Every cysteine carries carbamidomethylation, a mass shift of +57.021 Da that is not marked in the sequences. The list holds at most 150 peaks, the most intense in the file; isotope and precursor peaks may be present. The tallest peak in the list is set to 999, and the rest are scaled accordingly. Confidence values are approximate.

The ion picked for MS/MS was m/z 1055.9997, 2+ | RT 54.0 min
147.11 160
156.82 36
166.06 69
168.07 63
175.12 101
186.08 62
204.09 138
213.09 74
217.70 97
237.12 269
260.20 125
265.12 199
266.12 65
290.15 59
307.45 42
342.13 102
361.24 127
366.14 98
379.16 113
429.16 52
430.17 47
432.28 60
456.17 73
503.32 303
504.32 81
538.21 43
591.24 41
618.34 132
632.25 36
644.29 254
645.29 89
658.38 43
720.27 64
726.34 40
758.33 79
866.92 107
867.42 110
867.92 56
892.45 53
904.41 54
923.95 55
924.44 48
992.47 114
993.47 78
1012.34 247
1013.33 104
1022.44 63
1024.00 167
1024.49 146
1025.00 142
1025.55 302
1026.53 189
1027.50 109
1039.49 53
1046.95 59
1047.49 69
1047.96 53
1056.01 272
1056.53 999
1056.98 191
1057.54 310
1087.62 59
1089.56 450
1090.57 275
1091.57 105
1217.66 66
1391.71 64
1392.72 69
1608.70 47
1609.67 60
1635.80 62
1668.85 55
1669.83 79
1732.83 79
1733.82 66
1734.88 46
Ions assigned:
147.11  y1+
213.09  int PD
237.12  a2+
260.20  y2+
265.12  b2+
266.12  b2+ 13C
342.13  int PDE
361.24  y3+
379.16  b3+
429.16  int PDES
432.28  y4+
456.17  int NPDE
503.32  y5+
504.32  y5+ 13C
591.24  b5+
618.34  y6+
644.29  int PDESSK
645.29  int PDESSK 13C
720.27  b6+
866.92  y16++
867.42  y16++ 13C
867.92  y16++ 13C2
923.95  y17++
1022.44  b9+
1024.00  precursor-CH4SO++
1024.49  precursor-CH4SO++ 13C
1025.00  precursor-CH4SO++ 13C2
1025.55  y10-CH4SO+
1047.49  precursor-NH3++
1089.56  y10+
1090.57  y10+ 13C
1091.57  y10+ 13C2
1217.66  y11+
1391.71  y13+
1392.72  y13+ 13C
1608.70  b14+
1635.80  y15+
1668.85  y16-CH4SO+
1732.83  y16+
1733.82  y16+ 13C
Likeliest peptide: TYNPDESSKPNM(+15.99)IDAATLK
How sure: 95%
Could also be: none found
Modified residues: oxidation on M12 | Molecular formula: C89H143N23O34S | Calculated mass: 2109.9889 Da | Explained intensity: 54% | Bond coverage: 13 of 18 | Cleavage: one end was not made by the enzyme | Order not fixed by the main ion series: T1-Y2, P10-I13

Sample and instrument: The sample derives from Homo sapiens. Wound fluid proteins separated by gel; gel regions excised, reduced, alkylated, in-gel trypsin digested; retention time peptide standards spiked; nano-LC with trap column, 90 min gradient; Q Exactive HF data-dependent acquisition, label-free. The protease used was trypsin. Instrument of acquisition: Q Exactive HF.